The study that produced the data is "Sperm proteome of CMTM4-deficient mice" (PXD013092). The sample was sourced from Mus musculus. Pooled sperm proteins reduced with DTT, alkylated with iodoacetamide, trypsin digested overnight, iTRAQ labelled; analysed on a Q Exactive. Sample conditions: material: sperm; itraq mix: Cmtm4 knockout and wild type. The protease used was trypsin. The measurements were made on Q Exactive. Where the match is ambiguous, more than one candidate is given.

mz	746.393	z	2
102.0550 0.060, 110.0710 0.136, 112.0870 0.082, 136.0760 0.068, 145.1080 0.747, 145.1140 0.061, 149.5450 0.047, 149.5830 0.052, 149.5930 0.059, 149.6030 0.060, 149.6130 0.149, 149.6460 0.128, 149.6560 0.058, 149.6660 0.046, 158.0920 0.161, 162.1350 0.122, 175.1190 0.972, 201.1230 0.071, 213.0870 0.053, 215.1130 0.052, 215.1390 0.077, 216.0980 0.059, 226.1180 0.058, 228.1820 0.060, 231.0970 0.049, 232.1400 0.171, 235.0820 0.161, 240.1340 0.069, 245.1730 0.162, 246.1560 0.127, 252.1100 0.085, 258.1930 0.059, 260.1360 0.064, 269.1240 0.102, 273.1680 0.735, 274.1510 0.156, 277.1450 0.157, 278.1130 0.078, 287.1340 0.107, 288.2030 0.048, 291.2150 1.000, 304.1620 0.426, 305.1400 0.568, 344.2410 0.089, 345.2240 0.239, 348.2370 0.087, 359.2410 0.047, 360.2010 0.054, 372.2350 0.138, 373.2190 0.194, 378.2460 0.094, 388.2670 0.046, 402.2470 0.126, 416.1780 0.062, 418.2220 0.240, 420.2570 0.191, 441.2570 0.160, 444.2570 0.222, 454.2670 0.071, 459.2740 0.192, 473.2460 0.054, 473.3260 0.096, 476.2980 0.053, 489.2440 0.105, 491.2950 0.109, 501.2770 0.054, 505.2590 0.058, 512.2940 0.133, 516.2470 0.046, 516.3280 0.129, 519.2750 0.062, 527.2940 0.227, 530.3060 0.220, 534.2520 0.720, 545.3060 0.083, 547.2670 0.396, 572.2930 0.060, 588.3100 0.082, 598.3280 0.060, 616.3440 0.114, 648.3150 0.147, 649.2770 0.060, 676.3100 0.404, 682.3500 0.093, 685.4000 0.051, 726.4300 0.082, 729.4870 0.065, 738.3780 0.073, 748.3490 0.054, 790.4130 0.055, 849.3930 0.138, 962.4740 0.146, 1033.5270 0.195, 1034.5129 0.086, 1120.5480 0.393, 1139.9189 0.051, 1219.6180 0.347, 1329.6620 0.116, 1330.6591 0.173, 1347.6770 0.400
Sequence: (itraq4)-QVSALTVDTEER, confident
Modified residues: an iTRAQ 4-plex tag on the N-terminus
Theoretical neutral mass: 1490.7698 Da
Backbone bonds with an ion: 10 of 11
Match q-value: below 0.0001
Species: Mus musculus
Assignments: {"imm E": 102.0550, "imm R-NH3": 112.0870, "whole tag": 145.1080, "y1-NH3+": 158.0920, "y1+": 175.1190, "a1+": 245.1730, "b1+": 273.1680, "y2-NH3+": 287.1340, "y2+": 304.1620, "a2+": 344.2410, "b2+": 372.2350, "y3-NH3+": 416.1780, "b3-H2O+": 441.2570, "b3+": 459.2740, "b4-H2O+": 512.2940, "y4-H2O+": 516.2470, "b4+": 530.3060, "y4+": 534.2520, "y5+": 649.2770, "b6-H2O+": 726.4300, "y6+": 748.3490, "y7+": 849.3930, "y8+": 962.4740, "y9+": 1033.5270, "y10+": 1120.5480, "y11+": 1219.6180}